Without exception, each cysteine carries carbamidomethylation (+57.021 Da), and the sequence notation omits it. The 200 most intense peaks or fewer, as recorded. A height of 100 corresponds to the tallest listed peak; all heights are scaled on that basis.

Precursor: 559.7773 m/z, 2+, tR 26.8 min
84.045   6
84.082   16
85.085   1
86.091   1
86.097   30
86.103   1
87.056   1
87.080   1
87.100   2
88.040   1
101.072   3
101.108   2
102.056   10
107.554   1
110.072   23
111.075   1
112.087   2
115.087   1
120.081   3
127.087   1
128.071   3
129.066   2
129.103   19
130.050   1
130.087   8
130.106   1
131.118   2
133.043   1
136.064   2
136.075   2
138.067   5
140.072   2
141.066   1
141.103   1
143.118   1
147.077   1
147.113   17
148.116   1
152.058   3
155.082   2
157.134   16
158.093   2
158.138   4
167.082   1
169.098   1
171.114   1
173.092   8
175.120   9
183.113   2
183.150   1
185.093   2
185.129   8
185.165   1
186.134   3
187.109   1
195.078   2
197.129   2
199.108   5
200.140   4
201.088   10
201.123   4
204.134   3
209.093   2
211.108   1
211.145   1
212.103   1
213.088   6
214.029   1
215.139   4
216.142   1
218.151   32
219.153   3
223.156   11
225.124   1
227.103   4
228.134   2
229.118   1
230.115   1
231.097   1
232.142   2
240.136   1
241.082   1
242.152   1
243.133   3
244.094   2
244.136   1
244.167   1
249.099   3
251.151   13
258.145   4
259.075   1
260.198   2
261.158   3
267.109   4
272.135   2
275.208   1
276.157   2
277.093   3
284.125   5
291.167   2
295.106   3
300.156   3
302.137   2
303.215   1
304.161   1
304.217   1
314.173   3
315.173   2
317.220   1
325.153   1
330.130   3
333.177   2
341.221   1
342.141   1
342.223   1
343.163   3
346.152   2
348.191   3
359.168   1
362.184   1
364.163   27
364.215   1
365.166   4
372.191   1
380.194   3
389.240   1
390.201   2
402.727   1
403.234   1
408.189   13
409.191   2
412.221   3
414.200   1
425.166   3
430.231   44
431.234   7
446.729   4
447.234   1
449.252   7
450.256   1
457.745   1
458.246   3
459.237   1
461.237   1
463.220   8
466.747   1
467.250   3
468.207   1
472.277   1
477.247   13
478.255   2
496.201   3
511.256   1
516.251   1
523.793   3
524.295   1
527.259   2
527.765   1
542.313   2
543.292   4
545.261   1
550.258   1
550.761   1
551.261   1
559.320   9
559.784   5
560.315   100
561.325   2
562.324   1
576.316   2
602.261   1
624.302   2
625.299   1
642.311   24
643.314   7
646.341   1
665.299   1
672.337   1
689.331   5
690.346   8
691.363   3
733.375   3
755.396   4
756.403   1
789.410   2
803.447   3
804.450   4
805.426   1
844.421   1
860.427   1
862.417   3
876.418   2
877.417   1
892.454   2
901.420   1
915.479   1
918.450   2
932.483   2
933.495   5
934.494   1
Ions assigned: 147.113 y1+ +K | 218.151 y2+ +A | 333.177 y3+ +D | 430.231 y4+ +P | 545.261 y5+ +D | 642.311 y6+ +P | 755.396 y7+ +I | 892.454 y8+ +H | 446.729 y8++ | 511.256 y9++ +E | 227.103 b2+ +PE | 364.163 b3+ +H | 477.247 b4+ +I | 689.331 b6+ +PD | 129.103 y1-H2O+ | 130.087 y1-NH3+ | 200.140 y2-H2O+ | 201.123 y2-NH3+ | 412.221 y4-H2O+ | 624.302 y6-H2O+ | 209.093 b2-H2O+ | 346.152 b3-H2O+ | 459.237 b4-H2O+ | 199.108 a2+ | 449.252 a4+ | 183.150 int(IP-CO) | 185.093 int(PD-CO) | 211.145 int(IP) | 213.088 int(PD) | 223.156 int(HI-CO) | 249.099 int(EH-H2O) | 251.151 int(HI) | 267.109 int(EH) | 284.125 int(PDA) | 362.184 int(EHI-H2O) | 380.194 int(EHI) | 425.166 int(PDPD) | 84.045 imm. E-H2O | 84.082 imm. K-NH3 | 86.097 imm. L/I | 88.040 imm. D | 101.108 imm. K | 102.056 imm. E | 110.072 imm. H | 85.085 imm. K-NH3 iso1 | 111.075 imm. H iso1 | 130.106 y1-H2O+ iso1 | 148.116 y1+ iso1 | 219.153 y2+ iso1 | 365.166 b3+ iso1 | 431.234 y4+ iso1 | 447.234 y8++ iso1 | 450.256 a4+ iso1 | 478.255 b4+ iso1 | 625.299 y6-H2O+ iso1 | 643.314 y6+ iso1 | 756.403 y7+ iso1
Leading candidate: PEHIPDPDAK (very strong, 99%)
Modifications: none
Formula: C49H75N13O17
Theoretical neutral mass: 1117.5404 Da
Backbone bonds with an ion: 9 of 9
Source protein: Calreticulin (CALR, P27797)
Organism: Homo sapiens
Neutral mass: 1117.540 Da
Stretches of unproven order: none

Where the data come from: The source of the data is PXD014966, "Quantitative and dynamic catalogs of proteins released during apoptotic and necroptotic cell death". The sample originates from Homo sapiens. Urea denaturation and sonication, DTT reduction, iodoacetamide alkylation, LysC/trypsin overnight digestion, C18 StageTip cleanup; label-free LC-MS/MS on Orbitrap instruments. Sample details: time: 7 h; method: label-free. The protease here was trypsin. Spectra were acquired by HCD fragmentation.